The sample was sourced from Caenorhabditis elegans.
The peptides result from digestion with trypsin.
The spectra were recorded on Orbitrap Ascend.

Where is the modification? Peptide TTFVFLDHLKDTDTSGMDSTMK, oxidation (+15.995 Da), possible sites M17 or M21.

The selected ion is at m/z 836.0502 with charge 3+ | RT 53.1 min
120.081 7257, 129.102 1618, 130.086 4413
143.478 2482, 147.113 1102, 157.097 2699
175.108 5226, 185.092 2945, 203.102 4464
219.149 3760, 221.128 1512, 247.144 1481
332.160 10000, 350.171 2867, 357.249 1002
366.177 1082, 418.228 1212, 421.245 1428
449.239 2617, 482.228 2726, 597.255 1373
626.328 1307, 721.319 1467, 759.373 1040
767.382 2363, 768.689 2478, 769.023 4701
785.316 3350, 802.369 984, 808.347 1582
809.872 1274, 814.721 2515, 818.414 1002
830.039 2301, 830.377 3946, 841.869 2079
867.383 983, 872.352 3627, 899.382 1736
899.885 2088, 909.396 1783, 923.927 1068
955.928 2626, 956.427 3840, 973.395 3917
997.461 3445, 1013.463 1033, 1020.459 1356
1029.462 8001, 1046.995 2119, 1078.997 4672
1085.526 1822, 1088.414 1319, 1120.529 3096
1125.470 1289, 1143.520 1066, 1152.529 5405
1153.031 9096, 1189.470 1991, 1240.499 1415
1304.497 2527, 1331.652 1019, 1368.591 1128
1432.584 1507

Localization to M21 is in line with y(4) at 482.228 and y(5) at 597.255; localization to M17 is not. The modification lies on M21, hence TTFVFLDHLKDTDTSGMDSTM(ox)K.

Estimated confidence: 99%
Labelled peaks: b(3)-H2O = 332.16; y(20)++ M+1 = 1153.03; y(18)++ = 1029.46; imm(F) = 120.08; y(20)++ = 1152.53; a(2) = 175.11; y(20)+++ M+1 = 769.02; y(19)++ = 1079.00; b(2) = 203.10; y(1)-NH3 = 130.09; prec-NH3+++ = 830.38; y(9) = 973.40; y(17)++ M+1 = 956.43; internal FV-CO = 219.15; y(8) = 872.35; y(18)-CH4SO++ = 997.46; y(7) = 785.32; y(20)-CH4SO++ = 1120.53; b(2)-H2O = 185.09; b(3) = 350.17; y(4) = 482.23; y(17)++ = 955.93; b(4) = 449.24; y(12) = 1304.50; prec-CH4SO+++ = 814.72; y(20)+++ = 768.69; b(13)++ = 767.38; y(19)-CH4SO++ = 1047.00; y(16)++ M+1 = 899.89; y(15)++ = 841.87; y(11) = 1189.47; y(9)-CH4SO = 909.40; y(16)++ = 899.38; y(1)-H2O = 129.10; y(8)-CH4SO = 808.35; y(13) = 1432.58; internal FV = 247.14; y(7)-CH4SO = 721.32; a(4) = 421.25; y(12)-CH4SO = 1240.50; y(5) = 597.26; y(18)-H2O++ = 1020.46; y(10) = 1088.41; y(11)-CH4SO = 1125.47; y(15)-CH4SO++ = 809.87; y(4)-CH4SO = 418.23; y(13)-CH4SO = 1368.59; y(1) = 147.11; internal LDH = 366.18; y(17)-CH4SO++ = 923.93; y(20)-H2O++ = 1143.52; y(21)+++ = 802.37; y(16)-CH4SO++ = 867.38